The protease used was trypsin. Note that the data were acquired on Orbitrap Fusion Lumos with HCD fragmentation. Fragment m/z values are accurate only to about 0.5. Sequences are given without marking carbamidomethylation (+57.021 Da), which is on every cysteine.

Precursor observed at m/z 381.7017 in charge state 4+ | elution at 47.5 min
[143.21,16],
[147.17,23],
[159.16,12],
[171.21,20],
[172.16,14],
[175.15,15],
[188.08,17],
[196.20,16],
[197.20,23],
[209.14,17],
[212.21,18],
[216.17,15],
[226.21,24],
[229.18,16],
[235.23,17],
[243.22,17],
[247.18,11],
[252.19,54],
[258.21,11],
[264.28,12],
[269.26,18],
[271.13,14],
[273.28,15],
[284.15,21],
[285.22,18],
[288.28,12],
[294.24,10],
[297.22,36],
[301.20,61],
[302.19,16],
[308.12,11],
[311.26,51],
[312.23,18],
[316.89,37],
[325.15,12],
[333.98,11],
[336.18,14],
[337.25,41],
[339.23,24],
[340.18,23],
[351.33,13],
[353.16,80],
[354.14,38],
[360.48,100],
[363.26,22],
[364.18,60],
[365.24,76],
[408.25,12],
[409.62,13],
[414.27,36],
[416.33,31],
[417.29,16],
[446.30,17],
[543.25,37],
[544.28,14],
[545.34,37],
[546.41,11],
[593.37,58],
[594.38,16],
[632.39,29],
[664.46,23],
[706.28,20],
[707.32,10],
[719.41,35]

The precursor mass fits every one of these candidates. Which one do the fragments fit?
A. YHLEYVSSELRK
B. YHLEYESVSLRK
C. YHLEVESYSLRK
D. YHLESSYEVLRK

Answer: A
Match counts for b and y ions: 17 for A, 13 for B, 9 for C and 9 for D.

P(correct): 0.99
Identified fragments: y1 147.17, b2 301.20, y5^2 316.89, y6^2 360.48, b3 414.27, y3 416.33, b4 543.25, b4 M+1 544.28, y4 545.34, y4 M+1 546.41, y5 632.39, b5 706.28, b5 M+1 707.32, y6 719.41